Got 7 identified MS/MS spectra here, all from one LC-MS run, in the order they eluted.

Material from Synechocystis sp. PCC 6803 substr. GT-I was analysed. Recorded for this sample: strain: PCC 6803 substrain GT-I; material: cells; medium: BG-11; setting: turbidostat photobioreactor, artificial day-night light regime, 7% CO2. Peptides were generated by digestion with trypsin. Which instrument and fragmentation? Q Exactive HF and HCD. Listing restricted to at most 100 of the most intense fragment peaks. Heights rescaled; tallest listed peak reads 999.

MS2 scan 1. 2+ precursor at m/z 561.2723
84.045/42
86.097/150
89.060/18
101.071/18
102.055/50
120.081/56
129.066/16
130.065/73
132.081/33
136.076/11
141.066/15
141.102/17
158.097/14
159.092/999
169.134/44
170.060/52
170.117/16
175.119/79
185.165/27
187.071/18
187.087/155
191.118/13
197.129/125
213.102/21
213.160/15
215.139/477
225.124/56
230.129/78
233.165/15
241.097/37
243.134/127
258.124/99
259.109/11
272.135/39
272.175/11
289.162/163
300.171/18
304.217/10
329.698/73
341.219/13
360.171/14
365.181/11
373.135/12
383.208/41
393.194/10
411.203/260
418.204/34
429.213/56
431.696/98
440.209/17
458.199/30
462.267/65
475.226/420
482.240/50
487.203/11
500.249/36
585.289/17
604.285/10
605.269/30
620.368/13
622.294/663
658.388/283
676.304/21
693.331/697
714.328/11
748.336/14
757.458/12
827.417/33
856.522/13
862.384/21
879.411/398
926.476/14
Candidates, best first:
1) ELWAFGENR (99%)
Bond coverage: 7 of 8 | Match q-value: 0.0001 | Protein's organism: Synechocystis sp. | Observed mass: 1120.530 Da
Ions assigned: y1 175.12; y2 289.16; y3 418.20; y4 475.23; y5 622.29; y6 693.33; y7 879.41; y7^2 440.21; b2 243.13; b3 429.21; b4 500.25; y2-NH3 272.14; y4-NH3 458.20; y5-H2O 604.29; y5-NH3 605.27; y6-NH3 676.30; y7-NH3 862.38; y7-NH3^2 431.70; b2-H2O 225.12; b3-H2O 411.20; b4-H2O 482.24; a1 102.06; a2 215.14; int(GE) 187.07; int(WA-CO) 230.13; int(WA) 258.12; int(LW-CO) 272.18; int(LW) 300.17; immonium E-H2O 84.05; immonium L/I 86.10; immonium F 120.08; immonium W 159.09

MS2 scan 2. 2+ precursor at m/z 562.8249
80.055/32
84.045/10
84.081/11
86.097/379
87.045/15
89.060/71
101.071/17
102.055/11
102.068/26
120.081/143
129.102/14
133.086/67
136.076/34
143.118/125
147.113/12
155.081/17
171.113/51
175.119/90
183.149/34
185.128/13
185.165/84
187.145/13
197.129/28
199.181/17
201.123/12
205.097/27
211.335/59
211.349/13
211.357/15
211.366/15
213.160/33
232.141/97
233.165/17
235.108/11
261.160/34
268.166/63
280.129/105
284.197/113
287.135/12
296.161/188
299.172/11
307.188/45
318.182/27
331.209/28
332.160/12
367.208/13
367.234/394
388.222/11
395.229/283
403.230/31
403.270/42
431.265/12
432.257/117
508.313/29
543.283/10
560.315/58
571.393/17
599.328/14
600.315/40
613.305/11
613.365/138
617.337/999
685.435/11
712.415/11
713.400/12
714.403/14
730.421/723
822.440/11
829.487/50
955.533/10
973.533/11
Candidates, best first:
1) [-17.0265]-QLAVIGQTVGR (99%)
Bond coverage: 8 of 10 | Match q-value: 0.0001 | Protein's organism: Synechocystis sp. | Observed mass: 1123.635 Da
Ions assigned: y1 175.12; y2 232.14; y3 331.21; y4 432.26; y5 560.32; y6 617.34; y7 730.42; y8 829.49; b3 296.16; b4 395.23; b5 508.31; y5-NH3 543.28; y6-H2O 599.33; y6-NH3 600.32; y7-H2O 712.42; y7-NH3 713.40; a1 84.05; a2 197.13; a3 268.17; a4 367.23; int(AV-CO) 143.12; int(AV) 171.11; int(LA) 185.13; int(VI-CO) 185.17; int(TV) 201.12; int(VI) 213.16; int(LAV) 284.20; int(GQT) 287.14; int(IGQ) 299.17; immonium L/I 86.10; immonium Q 101.07

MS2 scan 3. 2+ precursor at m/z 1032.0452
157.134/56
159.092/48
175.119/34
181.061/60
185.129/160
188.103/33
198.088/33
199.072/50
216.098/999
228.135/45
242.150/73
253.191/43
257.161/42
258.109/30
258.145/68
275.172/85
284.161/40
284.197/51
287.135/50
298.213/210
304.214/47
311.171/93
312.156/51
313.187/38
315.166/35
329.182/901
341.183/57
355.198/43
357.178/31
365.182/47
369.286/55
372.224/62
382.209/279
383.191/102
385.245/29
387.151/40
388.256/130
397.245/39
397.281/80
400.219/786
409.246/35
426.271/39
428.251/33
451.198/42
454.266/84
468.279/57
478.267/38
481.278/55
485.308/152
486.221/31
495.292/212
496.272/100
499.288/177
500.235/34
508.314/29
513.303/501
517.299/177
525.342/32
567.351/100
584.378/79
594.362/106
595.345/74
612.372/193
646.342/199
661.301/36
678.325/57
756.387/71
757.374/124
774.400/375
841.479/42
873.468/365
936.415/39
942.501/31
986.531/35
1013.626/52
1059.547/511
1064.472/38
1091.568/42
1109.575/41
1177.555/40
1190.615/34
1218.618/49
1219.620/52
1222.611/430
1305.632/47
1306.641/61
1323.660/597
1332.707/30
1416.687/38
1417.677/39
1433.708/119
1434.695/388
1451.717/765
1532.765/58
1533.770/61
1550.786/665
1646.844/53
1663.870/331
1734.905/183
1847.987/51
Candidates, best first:
1) SQLALVQTYWVQEELQK (99%)
Bond coverage: 14 of 16 | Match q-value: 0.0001 | Protein's organism: Synechocystis sp. | Observed mass: 2062.076 Da
Ions assigned: y2 275.17; y3 388.26; y4 517.30; y5 646.34; y6 774.40; y7 873.47; y8 1059.55; y9 1222.61; y10 1323.66; y11 1451.72; y12 1550.79; y13 1663.87; y14 1734.91; y15 1847.99; b2 216.10; b3 329.18; b4 400.22; b5 513.30; b6 612.37; b8 841.48; b10 1190.62; y2-H2O 257.16; y2-NH3 258.15; y4-H2O 499.29; y6-H2O 756.39; y6-NH3 757.37; y10-NH3 1306.64; y11-H2O 1433.71; y11-NH3 1434.70; y12-H2O 1532.77; y12-NH3 1533.77; y13-NH3 1646.84; b2-H2O 198.09; b2-NH3 199.07; b3-H2O 311.17; b3-NH3 312.16; b4-H2O 382.21; b4-NH3 383.19; b5-H2O 495.29; b5-NH3 496.27; b6-H2O 594.36; b6-NH3 595.35; b9-H2O 986.53; a2 188.10; a4 372.22; a5 485.31; a6 584.38; int(LA-CO) 157.13; int(LA) 185.13; int(VQ) 228.14; int(QL) 242.15; int(QE) 258.11; int(ALV) 284.20; int(LAL) 298.21; int(QLA) 313.19; int(VQE) 357.18; int(QEE) 387.15; int(LALV) 397.28; int(QLAL) 426.27; int(TYW) 451.20; int(VQEE) 486.22; int(QEEL) 500.24; immonium W 159.09

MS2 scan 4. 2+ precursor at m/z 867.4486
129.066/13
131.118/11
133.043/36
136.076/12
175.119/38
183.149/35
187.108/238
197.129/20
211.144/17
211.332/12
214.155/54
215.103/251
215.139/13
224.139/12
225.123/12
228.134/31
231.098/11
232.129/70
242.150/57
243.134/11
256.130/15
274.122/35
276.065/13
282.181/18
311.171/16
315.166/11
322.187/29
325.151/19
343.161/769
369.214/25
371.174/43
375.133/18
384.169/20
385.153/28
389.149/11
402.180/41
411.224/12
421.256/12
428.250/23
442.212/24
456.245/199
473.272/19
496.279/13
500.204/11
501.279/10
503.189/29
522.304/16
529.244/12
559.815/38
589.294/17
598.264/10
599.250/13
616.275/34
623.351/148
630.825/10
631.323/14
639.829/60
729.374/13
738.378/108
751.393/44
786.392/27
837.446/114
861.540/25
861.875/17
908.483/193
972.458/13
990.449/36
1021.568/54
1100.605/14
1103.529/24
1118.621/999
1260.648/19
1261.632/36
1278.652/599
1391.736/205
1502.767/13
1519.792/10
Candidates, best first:
1) DVQIC[+57.0215]PIAVDTTVFR (99%)
Bond coverage: 13 of 14 | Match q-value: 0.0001 | Protein's organism: Synechocystis sp. | Observed mass: 1732.883 Da
Ions assigned: y1 175.12; y2 322.19; y3 421.26; y4 522.30; y5 623.35; y6 738.38; y7 837.45; y8 908.48; y9 1021.57; y10 1118.62; y10^2 559.82; y11 1278.65; y11^2 639.83; y12 1391.74; y13 1519.79; b2 215.10; b3 343.16; b4 456.25; b5 616.28; y10-H2O 1100.61; y11-H2O 1260.65; y11-NH3 1261.63; y11-H2O^2 630.83; y13-NH3 1502.77; y13-H2O^2 751.39; b3-H2O 325.15; b5-H2O 598.26; b5-NH3 599.25; a2 187.11; a3 315.17; a4 428.25; int(PI-CO) 183.15; int(PI) 211.14; int(QI-CO) 214.16; int(VQ) 228.13; int(QI) 242.15; int(IC[+57.0215]) 274.12; int(PIA) 282.18; int(IC[+57.0215]P) 371.17; int(QIC[+57.0215]) 402.18; int(C[+57.0215]PIA) 442.21; int(PIAVD) 496.28; immonium C(cam) 133.04; y11-H2O^2 iso1 631.32

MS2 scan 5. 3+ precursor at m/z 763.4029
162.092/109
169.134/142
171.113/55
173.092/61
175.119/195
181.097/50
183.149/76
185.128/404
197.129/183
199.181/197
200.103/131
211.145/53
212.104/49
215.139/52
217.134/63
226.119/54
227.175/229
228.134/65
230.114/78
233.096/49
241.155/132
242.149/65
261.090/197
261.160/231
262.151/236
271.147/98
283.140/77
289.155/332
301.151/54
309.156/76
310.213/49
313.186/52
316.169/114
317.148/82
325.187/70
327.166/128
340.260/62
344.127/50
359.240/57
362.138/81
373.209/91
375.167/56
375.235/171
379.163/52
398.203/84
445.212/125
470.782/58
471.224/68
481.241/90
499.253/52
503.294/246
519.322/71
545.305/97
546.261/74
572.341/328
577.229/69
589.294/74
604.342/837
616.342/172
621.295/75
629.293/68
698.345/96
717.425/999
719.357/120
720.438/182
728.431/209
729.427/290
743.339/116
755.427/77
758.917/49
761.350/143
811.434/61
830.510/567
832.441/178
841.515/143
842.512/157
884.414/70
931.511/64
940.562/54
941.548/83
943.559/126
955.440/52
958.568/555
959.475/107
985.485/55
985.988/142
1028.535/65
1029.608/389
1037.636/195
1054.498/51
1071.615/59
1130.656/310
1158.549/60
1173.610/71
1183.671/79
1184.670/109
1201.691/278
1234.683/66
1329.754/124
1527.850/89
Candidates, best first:
1) AIMETTNPTQATAQLLTQLSR (99%)
Bond coverage: 17 of 20 | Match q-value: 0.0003 | Protein's organism: Synechocystis sp. | Observed mass: 2287.187 Da
Ions assigned: y1 175.12; y2 262.15; y3 375.24; y4 503.29; y5 604.34; y6 717.43; y7 830.51; y8 958.57; y9 1029.61; y10 1130.66; y11 1201.69; y12 1329.75; y14 1527.85; b2 185.13; b3 316.17; b4 445.21; b5 546.26; b7 761.35; b11 1158.55; y8-H2O 940.56; y8-NH3 941.55; y8-H2O^2 470.78; y11-H2O 1183.67; y11-NH3 1184.67; y14-H2O^2 755.43; b6-H2O 629.29; b7-H2O 743.34; int(AT) 173.09; int(LT-H2O) 197.13; int(LL-CO) 199.18; int(QA) 200.10; int(NP) 212.10; int(LT) 215.14; int(LL) 227.18; int(TQ) 230.11; int(ME-CO) 233.10; int(QL) 242.15; int(ME) 261.09; int(TQA-H2O) 283.14; int(TQA) 301.15; int(PTQ-H2O) 309.16; int(AQL) 313.19; int(TTN) 317.15; int(PTQ) 327.17; int(MET-H2O) 344.13; int(MET) 362.14; int(PTQA) 398.20; int(PTQAT) 499.25
Probable second peptide in the scan: QMLEDIATLTGGQVISEDAGLK [z=3] - y7 719.36; y8 832.44; y9 931.51; y12 1173.61

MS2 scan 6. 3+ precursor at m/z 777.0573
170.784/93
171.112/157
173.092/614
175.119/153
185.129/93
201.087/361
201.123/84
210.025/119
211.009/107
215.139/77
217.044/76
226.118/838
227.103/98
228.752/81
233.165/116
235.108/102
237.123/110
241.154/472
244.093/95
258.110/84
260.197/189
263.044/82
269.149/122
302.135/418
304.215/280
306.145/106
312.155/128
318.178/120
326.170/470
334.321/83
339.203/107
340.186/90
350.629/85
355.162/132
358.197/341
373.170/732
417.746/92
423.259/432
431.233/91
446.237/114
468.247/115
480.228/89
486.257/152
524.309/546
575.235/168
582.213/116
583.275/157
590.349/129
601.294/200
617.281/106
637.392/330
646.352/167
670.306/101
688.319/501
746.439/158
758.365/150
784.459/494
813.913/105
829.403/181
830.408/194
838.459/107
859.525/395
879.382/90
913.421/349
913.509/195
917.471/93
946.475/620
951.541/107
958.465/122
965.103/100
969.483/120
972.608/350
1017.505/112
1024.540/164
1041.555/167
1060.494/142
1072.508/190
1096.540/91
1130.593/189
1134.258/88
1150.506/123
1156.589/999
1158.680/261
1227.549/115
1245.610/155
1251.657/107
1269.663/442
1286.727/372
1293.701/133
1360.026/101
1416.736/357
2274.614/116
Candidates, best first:
1) TAEAIDSPQFLDQEFITYIK (99%)
Bond coverage: 15 of 19 | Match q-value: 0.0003 | Protein's organism: Synechocystis sp. | Observed mass: 2328.150 Da
Ions assigned: y2 260.20; y3 423.26; y4 524.31; y5 637.39; y6 784.46; y7 913.51; y8 1041.56; y9 1156.59; y10 1269.66; y11 1416.74; b2 173.09; b3 302.14; b4 373.17; b5 486.26; b7 688.32; b9 913.42; b10 1060.49; y8-NH3 1024.54; y10-H2O 1251.66; b4-H2O 355.16; b5-H2O 468.25; b6-H2O 583.28; b7-H2O 670.31; int(AI) 185.13; int(AE) 201.09; int(IT) 215.14; int(PQ) 226.12; int(DQ) 244.09; int(QE) 258.11; int(PQFLD) 601.29

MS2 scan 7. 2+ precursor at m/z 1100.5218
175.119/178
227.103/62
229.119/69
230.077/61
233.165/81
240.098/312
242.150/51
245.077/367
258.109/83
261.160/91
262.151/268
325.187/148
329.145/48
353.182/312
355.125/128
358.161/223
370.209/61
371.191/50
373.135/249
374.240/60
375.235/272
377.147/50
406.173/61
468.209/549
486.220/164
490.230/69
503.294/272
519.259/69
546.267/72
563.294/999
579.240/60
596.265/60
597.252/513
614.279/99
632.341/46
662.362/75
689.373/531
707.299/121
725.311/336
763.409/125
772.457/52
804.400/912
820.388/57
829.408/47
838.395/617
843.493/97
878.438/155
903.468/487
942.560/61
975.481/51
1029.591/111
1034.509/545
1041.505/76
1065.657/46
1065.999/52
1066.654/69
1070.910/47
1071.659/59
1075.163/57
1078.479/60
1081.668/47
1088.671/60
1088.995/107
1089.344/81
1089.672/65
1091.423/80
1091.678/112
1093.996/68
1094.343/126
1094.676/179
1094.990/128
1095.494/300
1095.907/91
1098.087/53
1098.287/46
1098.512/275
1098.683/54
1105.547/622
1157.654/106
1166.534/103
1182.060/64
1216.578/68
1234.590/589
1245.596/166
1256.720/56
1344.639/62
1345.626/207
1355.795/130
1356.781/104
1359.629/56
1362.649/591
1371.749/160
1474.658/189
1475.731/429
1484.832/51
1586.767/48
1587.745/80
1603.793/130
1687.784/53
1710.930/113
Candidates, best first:
1) [-17.0265]-QQIDEQLQEAMVDWQLSR (99%)
Bond coverage: 16 of 17 | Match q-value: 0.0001 | Protein's organism: Synechocystis sp. | Observed mass: 2199.029 Da
Ions assigned: y1 175.12; y2 262.15; y3 375.24; y4 503.29; y5 689.37; y6 804.40; y7 903.47; y8 1034.51; y9 1105.55; y10 1234.59; y11 1362.65; y12 1475.73; y13 1603.79; b2 240.10; b3 353.18; b4 468.21; b5 597.25; b6 725.31; b7 838.40; b9 1095.49; b10 1166.53; y10-H2O 1216.58; y11-H2O 1344.64; y11-NH3 1345.63; y13-NH3 1586.77; b5-H2O 579.24; b6-H2O 707.30; b7-H2O 820.39; b9-NH3 1078.48; a3 325.19; int(ID) 229.12; int(QI) 242.15; int(DE) 245.08; int(EQ) 258.11; int(QEA) 329.15; int(DEQ-H2O) 355.13; int(IDE) 358.16; int(QLQ) 370.21; int(EQL) 371.19; int(DEQ) 373.14; int(QIDE) 486.22
Probable second peptide in the scan: LFNDPEIDVQSVAADVIGGLK [z=2] - b2 261.16; y4 374.24; b4 490.23; y8 772.46; b7 829.41; y9 843.49; y10 942.56; y11 1029.59; y12 1157.65; y13 1256.72; y14 1371.75; y15 1484.83; y17 1710.93